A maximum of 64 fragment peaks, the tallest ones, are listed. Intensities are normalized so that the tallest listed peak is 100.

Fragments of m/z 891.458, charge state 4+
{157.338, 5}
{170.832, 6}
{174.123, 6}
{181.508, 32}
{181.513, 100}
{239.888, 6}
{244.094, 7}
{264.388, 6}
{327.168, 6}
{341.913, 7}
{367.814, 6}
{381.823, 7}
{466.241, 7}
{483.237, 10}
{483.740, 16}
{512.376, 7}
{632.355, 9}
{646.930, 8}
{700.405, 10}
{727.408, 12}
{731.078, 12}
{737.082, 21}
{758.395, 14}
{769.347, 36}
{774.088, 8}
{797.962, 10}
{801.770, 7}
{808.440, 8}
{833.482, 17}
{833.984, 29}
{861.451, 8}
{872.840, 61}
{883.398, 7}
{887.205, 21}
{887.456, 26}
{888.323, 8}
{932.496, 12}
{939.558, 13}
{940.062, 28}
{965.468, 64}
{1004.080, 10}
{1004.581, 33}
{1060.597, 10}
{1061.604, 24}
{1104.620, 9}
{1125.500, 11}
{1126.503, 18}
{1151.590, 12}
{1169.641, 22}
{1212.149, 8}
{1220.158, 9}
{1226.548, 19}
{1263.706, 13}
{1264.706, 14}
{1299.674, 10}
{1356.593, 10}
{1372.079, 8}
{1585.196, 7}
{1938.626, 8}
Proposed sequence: GAVRGPLFFRPSLPVALVENSETC[Carbamidomethyl]PVSSESGFR, probable, 90%
PTMs: carbamidomethylation on C24 | Chemical formula: C158H248N44O48S | Bond coverage: 10 of 32 | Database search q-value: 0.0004
Annotated peaks: 965.468 = y9, 769.347 = y7, 833.984 = b16^2+ 13C, 940.062 = b18^2+ 13C, 887.456 = p-17^4+ 13C, 887.205 = p-17^4+, 1226.548 = y11, 833.482 = b16^2+, 939.558 = b18^2+, 1125.500 = y10, 1004.080 = b19^2+, 797.962 = b15^2+, 483.237 = y9^2+, 1299.674 = b24^2+, 1104.620 = b21^2+, 466.241 = y4

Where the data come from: This one is from Chlamydomonas reinhardtii. Experimental condition: strain: CC-4422 (dhc1b-3, mt+); genotype: dhc1b-3 temperature-sensitive dynein-2 heavy chain mutant; material: cilia; treatment: 34 °C for 10 hours, in situ DSSO cross-linking; medium: Tris-acetate-phosphate (TAP); extract: DSSO cross-linked peptides, size exclusion chromatography fraction; fraction: SEC A4. Enzyme: trypsin. MS/MS acquired on Orbitrap Eclipse.